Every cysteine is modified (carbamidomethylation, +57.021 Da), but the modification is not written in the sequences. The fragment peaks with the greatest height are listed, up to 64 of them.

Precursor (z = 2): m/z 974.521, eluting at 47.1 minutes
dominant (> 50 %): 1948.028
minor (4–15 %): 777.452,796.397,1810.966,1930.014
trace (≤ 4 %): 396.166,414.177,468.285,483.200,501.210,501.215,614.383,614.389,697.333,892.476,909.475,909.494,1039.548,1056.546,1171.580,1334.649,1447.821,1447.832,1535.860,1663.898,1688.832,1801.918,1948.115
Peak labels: 614.389 = y5; 777.452 = y6 +Y; 892.476 = y7 +D; 1039.548 = y8 +F; 1447.821 = y12; 1663.898 = y14 +ES; 1810.966 = y15 +F; 414.177 = b3 +HFE; 501.210 = b4 +S; 697.333 = b6 +PV; 796.397 = b7 +V; 1056.546 = b9 +LF; 1171.580 = b10 +D; 1334.649 = b11 +Y; 1688.832 = b14 +PKE; 1801.918 = b15 +I; 396.166 = b3-H2O; 483.200 = b4-H2O; 1948.028 = parent; 468.285 = internal PKEI
Putative peptide: HFESPVVLFDYPKEIK
Assignment confidence: 99%
Elemental formula: C94H138N20O25 | Matched intensity: 88% | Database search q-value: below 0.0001 | Source protein: Asparagine--tRNA ligase (asnS, A0A3M7TF71) | Protein's organism: Chryseobacterium nematophagum | Neutral mass: 1947.027 Da

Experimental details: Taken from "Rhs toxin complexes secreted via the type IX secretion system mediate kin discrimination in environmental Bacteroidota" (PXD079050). The sample material stems from Chryseobacterium nematophagum. Sample conditions: material: culture supernatant (secreted proteins); time: overnight culture; extract: TCA precipitation. Digested with trypsin. Acquisition instrument: timsTOF HT.